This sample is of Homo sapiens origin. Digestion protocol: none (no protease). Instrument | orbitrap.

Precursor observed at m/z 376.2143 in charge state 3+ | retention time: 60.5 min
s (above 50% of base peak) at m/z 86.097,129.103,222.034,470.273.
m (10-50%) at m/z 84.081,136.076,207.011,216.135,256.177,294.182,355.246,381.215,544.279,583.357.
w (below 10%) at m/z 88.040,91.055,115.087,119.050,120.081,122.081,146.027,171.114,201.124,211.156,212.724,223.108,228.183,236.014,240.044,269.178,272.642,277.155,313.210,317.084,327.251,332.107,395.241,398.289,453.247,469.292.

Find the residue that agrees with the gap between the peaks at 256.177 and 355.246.
Here the gap is 99.069, a match for valine (V) with its residue mass of 99.068.

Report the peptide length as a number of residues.
Residue count: 9.

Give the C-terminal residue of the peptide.
Phenylalanine (F).

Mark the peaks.
294.182 y2
381.215 y3
544.279 y4
272.642 y4^2
256.177 b2
355.246 b3
470.273 b4
583.357 b5
277.155 y2-NH3
453.247 b4-NH3
228.183 a2
327.251 a3
216.135 int SK
84.081 K-NH3 immonium
86.097 L/I immonium
88.040 D immonium
120.081 F immonium
136.076 Y immonium

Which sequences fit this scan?
RVVDIYSKF (confidence 0.99)

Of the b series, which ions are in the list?
b2, b3, b4 and b5.

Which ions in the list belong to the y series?
y2, y3 and y4.